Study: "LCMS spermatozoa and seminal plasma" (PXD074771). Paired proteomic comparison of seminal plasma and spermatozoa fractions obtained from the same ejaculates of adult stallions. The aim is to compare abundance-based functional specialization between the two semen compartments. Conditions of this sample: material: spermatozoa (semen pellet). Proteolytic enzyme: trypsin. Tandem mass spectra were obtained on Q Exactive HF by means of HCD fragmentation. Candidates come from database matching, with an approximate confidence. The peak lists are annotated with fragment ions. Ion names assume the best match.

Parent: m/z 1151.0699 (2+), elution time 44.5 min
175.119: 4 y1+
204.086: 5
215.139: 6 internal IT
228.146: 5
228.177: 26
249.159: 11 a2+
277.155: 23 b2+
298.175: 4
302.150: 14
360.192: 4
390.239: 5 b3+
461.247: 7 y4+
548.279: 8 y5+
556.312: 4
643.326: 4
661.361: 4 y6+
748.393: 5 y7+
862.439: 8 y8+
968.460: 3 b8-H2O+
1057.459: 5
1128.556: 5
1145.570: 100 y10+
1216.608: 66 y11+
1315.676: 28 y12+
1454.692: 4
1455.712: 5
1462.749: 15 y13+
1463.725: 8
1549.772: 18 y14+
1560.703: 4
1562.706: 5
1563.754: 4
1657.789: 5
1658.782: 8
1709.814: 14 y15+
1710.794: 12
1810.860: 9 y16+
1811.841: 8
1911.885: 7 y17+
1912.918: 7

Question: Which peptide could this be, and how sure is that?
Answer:
- LYITTC(+57.02)SFVAPWNSLSSAQR | 99%

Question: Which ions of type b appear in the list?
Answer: b2 and b3.